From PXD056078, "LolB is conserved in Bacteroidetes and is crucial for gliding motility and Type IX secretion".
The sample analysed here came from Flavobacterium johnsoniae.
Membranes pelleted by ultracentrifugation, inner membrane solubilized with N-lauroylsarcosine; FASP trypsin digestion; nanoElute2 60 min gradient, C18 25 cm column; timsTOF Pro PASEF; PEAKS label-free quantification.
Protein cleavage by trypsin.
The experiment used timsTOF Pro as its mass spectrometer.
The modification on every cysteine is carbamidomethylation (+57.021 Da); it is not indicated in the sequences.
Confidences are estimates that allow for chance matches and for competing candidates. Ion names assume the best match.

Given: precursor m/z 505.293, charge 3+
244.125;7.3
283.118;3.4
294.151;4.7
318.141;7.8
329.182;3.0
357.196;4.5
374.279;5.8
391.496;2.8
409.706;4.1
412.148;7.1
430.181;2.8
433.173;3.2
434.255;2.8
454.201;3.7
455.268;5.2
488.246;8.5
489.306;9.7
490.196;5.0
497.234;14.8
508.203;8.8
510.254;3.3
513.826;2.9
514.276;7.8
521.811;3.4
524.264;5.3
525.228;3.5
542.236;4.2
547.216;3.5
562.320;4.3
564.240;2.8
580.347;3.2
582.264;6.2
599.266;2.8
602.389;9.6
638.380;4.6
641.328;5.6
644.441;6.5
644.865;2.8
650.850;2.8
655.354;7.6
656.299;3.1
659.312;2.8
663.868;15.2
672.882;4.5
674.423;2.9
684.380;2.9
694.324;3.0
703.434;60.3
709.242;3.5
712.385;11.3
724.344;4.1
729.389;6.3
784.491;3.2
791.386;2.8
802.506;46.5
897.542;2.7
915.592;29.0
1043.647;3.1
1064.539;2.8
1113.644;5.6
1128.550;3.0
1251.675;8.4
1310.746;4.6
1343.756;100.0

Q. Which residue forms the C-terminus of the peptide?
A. K, lysine.

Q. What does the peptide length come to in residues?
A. 14 residues.

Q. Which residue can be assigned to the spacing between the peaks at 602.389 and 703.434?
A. A gap of 101.045 fits threonine (T), residue mass 101.048.

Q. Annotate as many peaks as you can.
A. 374.279 = y3, 454.201 = b5-NH3, 489.306 = y4, 602.389 = y5, 663.868 = y12-NH3²⁺, 684.380 = b13²⁺, 703.434 = y6, 784.491 = y7-H2O, 802.506 = y7, 915.592 = y8, 1043.647 = y9, 1251.675 = b12-NH3, 1343.756 = y12

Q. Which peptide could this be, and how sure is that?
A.
1) GLGENQLVTLDKVK (0.99)

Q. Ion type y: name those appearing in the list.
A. y3, y4, y5, y6, y7, y8, y9 and y12.

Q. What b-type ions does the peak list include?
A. b13.

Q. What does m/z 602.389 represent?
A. Peak at m/z 602.389, assigned y5: the last 5 residues (LDKVK), charge 1+.

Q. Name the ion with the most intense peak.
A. That's y12 at m/z 1343.756, in other words the last 12 residues (GENQLVTLDKVK), charge 1+.